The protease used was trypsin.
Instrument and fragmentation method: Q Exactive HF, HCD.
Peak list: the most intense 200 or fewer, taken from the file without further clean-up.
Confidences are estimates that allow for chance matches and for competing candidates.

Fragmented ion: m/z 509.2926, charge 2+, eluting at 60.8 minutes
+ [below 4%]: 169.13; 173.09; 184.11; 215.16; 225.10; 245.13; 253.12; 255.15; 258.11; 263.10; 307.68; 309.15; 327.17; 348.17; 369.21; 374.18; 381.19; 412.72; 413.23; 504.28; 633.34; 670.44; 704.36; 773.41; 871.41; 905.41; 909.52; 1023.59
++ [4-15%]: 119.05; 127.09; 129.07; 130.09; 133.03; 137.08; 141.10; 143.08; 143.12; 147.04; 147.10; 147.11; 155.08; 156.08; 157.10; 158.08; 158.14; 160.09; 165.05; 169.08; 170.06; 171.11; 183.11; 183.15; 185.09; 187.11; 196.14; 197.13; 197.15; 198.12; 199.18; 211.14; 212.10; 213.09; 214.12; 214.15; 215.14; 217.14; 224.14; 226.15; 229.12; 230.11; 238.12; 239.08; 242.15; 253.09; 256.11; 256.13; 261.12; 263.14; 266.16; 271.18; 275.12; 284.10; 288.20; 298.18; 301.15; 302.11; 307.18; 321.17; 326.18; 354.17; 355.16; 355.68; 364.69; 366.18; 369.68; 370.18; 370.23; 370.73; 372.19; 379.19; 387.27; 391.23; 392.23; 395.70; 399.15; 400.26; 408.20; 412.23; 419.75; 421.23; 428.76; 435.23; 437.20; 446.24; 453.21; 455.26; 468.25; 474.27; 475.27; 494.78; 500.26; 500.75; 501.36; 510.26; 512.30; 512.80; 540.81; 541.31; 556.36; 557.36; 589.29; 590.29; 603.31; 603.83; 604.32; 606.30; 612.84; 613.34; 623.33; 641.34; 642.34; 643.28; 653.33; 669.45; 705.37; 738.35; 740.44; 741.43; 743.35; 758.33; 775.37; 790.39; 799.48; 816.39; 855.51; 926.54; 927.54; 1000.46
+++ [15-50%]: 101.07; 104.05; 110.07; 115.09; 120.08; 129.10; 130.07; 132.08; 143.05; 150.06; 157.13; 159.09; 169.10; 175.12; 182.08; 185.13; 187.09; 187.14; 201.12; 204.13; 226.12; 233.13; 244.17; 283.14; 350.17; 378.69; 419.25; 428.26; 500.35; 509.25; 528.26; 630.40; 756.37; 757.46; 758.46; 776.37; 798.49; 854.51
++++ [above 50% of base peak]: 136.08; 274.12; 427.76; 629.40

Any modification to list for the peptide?
No, none to report.

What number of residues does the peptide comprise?
A total of 8 residues.

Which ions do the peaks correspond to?
mz,ion
175.12,y_1
288.20,y_2
387.27,y_3
500.35,y_4
629.40,y_5
757.46,y_6
854.51,y_7
427.76,y_7 2+
261.12,b_2
271.18,y_2-NH3
740.44,y_6-NH3
370.23,y_6-H2O 2+
419.25,y_7-NH3 2+
233.13,a_2
355.16,int PQE
468.25,int PQEI
101.07,imm. Q
136.08,imm. Y
137.08,imm. Y isotope
370.73,y_6-H2O 2+ isotope
419.75,y_7-NH3 2+ isotope
428.26,y_7 2+ isotope
428.76,y_7 2+ 2nd isotope
501.36,y_4 isotope
630.40,y_5 isotope
758.46,y_6 isotope
855.51,y_7 isotope

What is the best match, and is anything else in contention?
YPQEIVLR (99%)